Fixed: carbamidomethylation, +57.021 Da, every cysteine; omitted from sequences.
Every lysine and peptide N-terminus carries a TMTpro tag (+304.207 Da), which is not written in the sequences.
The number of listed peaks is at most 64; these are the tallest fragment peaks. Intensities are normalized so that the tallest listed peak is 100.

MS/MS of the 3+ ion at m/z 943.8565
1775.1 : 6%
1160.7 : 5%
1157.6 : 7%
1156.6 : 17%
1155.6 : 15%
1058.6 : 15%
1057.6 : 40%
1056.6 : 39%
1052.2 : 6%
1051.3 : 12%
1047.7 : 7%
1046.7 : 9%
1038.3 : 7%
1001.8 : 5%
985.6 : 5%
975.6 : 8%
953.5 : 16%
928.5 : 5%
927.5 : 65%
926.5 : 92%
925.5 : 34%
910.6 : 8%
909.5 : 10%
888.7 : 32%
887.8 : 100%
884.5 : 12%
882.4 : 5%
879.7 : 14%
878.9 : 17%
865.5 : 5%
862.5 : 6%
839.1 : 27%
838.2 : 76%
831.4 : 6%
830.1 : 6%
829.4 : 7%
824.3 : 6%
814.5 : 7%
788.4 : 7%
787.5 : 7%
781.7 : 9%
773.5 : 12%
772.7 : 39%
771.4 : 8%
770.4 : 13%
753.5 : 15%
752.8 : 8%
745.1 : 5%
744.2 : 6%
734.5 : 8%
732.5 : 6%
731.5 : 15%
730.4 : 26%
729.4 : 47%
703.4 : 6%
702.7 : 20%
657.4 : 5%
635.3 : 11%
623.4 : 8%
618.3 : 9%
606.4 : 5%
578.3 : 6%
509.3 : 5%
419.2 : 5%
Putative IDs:
1) LVTIMLANNETGIVMPVPEISQR | confident, 99%
Modifications: only the fixed ones | Molecular formula: C118[13C]7H214N30[15N]2O37S2 | Theoretical neutral mass: 2828.5465 Da | Precursor mass error: +0.4 ppm | Intensity explained: 45% | Backbone bonds with an ion: 12 of 22 | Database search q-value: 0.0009 | Protein: Selenocysteine lyase (SCLY, Q96I15) | Organism: Homo sapiens | Measured neutral mass: 2828.548 Da | Residues whose order the peaks leave open: L1-T3, I4-M5, N9-E10, T11-G12, P18-R23
Fragment annotation: 729.4 (y6); 925.5 (y8 +PV); 1056.6 (y9 +M); 1155.6 (y10 +V); 578.3 (y10^2); 635.3 (y11^2 +I); 618.3 (b3 +LVT); 862.5 (b5 +IM); 975.6 (b6 +L); 1046.7 (b7 +A); 1160.7 (b8 +N); 702.7 (b10^2 +NE); 781.7 (b12^2 +TG); 838.2 (b13^2 +I); 887.8 (b14^2 +V); 1001.8 (b16^2 +MP); 1051.3 (b17^2 +V); 772.7 (b12-18^2); 730.4 (y6 iso1); 1047.7 (b7 iso1)

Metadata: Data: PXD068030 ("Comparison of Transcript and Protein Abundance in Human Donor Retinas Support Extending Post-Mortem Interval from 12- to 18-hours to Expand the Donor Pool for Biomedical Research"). The specimen is from Homo sapiens. Sample conditions: material: retina (macular punch inferior to fovea); mixed in multiplex: post-mortem interval 12 h and 18 h, 7 donors; fraction: high pH fraction 33% acetonitrile. The digesting enzyme was trypsin. Acquired on Orbitrap Eclipse with CID. Low-resolution MS/MS; allow 0.5 m/z on fragment masses.